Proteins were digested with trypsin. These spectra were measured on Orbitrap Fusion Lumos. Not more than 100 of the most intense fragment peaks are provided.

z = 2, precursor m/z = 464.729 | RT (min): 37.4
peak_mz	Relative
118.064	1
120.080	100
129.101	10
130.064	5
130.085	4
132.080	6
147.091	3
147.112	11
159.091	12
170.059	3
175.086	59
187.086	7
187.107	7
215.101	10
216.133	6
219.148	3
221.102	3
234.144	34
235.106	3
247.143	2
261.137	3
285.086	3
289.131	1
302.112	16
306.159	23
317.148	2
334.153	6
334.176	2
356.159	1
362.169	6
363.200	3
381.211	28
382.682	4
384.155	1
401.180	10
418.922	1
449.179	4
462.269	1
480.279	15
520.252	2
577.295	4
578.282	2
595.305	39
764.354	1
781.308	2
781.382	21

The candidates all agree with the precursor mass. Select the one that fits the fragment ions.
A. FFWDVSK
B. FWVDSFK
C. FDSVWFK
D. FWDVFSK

Select D (FWDVFSK).

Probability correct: 99%
Ions assigned: F immonium = 120.080; y1-18 = 129.101; y1-17 = 130.085; y1 = 147.112; W immonium = 159.091; DV-28 internal = 187.107; DV internal = 215.101; y2-18 = 216.133; VF-28 internal = 219.148; y2 = 234.144; FS internal = 235.106; VF internal = 247.143; WD internal = 302.112; a2 = 306.159; b2 = 334.153; VFS internal = 334.176; DVF internal = 362.169; y3-18 = 363.200; y3 = 381.211; y6-17(2+) = 382.682; WDV internal = 401.180; b3 = 449.179; y4-18 = 462.269; y4 = 480.279; y5-18 = 577.295; y5-17 = 578.282; y5 = 595.305; y6-17 = 764.354; y6 = 781.382